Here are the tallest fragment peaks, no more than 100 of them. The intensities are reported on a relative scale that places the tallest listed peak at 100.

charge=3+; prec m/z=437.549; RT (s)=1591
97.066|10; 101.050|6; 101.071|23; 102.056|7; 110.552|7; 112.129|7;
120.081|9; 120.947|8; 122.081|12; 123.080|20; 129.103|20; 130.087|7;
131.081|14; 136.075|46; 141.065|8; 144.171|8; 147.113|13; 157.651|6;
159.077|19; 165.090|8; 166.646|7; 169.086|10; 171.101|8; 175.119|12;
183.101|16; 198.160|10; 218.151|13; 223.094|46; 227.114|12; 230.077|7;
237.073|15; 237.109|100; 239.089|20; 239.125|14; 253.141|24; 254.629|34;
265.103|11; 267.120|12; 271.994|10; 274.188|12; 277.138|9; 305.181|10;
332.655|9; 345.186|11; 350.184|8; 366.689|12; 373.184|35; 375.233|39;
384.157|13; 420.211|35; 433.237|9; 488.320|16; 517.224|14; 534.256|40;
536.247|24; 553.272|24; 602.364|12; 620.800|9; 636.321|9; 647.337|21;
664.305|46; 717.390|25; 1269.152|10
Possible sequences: {"SREYQLNDSAK": 0.99}
PTMs: none
Elemental formula: C54H87N17O21
Source protein: Guanine nucleotide-binding protein G(o) subunit alpha (Gnao1, P18872)
Protein positions: 144-154
Taxon: Mus musculus
Measured neutral mass: 1309.625 Da
Stretches of unproven order: S1-E3
Peaks accounted for:
ion	m/z
y1	147.113
y2	218.151
y3	305.181
y4	420.211
y5	534.256
y6	647.337
b3	373.184
b4	536.247
b5	664.305
b5++	332.655
y1-H2O	129.103
y1-NH3	130.087
y5-NH3	517.224
b2-NH3	227.114
a3	345.186
immonium Q	101.071
immonium E	102.056
immonium Y	136.075

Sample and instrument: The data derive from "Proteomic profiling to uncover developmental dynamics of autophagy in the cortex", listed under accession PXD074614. Sample organism: Mus musculus. The study examines how the autophagy-associated proteome of cortical synapses changes during postnatal mouse brain development. Crude synaptosomes from wild-type mouse cortex at postnatal days 5, 10 and 20 (three to four pooled biological replicates each, technical triplicates) were profiled by label-free proteomics, alongside a separate transcriptomic analysis. Enzyme: trypsin. What were the spectra measured on? Q Exactive.